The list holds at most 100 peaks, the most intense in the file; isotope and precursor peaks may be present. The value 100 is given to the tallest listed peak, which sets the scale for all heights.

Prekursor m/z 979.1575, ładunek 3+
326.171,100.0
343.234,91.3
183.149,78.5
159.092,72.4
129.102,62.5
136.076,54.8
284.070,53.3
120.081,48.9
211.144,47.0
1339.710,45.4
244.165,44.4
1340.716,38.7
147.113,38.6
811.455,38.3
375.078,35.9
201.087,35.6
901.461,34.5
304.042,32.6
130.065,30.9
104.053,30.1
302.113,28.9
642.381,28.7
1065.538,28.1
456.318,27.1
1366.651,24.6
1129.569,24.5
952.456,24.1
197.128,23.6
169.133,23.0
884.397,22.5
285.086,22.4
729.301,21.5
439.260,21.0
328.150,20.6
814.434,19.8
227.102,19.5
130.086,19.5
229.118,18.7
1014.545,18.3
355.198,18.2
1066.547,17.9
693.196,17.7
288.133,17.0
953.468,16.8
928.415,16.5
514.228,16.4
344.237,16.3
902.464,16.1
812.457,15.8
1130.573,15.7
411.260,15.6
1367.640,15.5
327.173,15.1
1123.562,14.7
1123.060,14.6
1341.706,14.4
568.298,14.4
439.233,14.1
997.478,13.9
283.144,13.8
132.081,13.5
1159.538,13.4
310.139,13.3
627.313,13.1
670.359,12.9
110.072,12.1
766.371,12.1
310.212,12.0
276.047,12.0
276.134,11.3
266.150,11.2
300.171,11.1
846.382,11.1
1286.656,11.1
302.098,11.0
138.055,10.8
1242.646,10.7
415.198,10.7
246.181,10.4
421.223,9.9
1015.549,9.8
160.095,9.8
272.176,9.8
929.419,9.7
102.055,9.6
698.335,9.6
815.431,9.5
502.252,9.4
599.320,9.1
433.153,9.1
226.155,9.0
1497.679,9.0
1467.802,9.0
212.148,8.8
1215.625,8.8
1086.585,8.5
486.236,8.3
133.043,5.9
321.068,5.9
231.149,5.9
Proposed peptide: KYFPETWIWDMVPLDLSGDGELPVK
Certainty: firm
Modifications: none; Precursor error: -0.2 ppm; Backbone bonds with an ion: 17 of 24; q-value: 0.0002
Fragment matches: 102.055 is imm(E), 104.053 is imm(M), 120.081 is imm(F), 129.102 is y1-H2O, 130.086 is y1-NH3, 136.076 is imm(Y), 147.113 is y1, 159.092 is imm(W), 160.095 is imm(W) isotope, 246.181 is y2, 302.098 is internal-DGE, 310.139 is internal-PET-H2O, 310.212 is internal-VPL, 326.171 is internal-PLD, 327.173 is internal-PLD isotope, 328.150 is internal-PET, 343.234 is y3, 344.237 is y3 isotope, 415.198 is internal-IWD, 421.223 is b3-H2O, 433.153 is internal-WDM, 439.233 is b3, 456.318 is y4, 514.228 is internal-PETW, 627.313 is internal-PETWI, 642.381 is y6, 670.359 is y13^2, 766.371 is b6, 814.434 is y8, 815.431 is y8 isotope, 901.461 is y9, 902.464 is y9 isotope, 952.456 is b7, 953.468 is b7 isotope, 1014.545 is y10, 1015.549 is y10 isotope, 1065.538 is b8, 1066.547 is b8 isotope, 1129.569 is y11, 1130.573 is y11 isotope, 1242.646 is y12, 1339.710 is y13, 1340.716 is y13 isotope, 1366.651 is b10, 1497.679 is b11

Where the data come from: Origin (species): Rattus norvegicus. The sample: method: nanoLC-MS/MS, data-dependent acquisition, label-free. Proteins were proteolysed with trypsin.